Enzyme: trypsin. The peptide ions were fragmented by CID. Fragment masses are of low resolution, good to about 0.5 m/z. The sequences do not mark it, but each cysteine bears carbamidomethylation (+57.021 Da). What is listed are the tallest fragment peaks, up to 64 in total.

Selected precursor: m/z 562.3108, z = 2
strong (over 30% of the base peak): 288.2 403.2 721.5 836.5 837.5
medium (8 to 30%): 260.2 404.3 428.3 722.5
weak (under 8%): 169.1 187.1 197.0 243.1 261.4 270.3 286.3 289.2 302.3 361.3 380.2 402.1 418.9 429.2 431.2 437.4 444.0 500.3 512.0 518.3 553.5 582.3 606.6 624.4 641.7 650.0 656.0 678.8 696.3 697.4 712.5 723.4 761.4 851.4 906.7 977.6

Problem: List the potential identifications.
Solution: TWDPPVPLAK (99%)

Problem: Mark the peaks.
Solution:
y4: 428.3
y6 +PV: 624.4
y7 +P: 721.5
y7++: 361.3
y8 +D: 836.5
y8++: 418.9
b2 +TW: 288.2
b3 +D: 403.2
b4 +P: 500.3
b6 +PV: 696.3
b9 +PLA: 977.6
a2: 260.2
prec-H2O++: 553.5
b3 iso1: 404.3
y4 iso1: 429.2
b6 iso1: 697.4
y7 iso1: 722.5
y8 iso1: 837.5

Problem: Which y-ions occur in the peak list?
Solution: y4, y6, y7 and y8.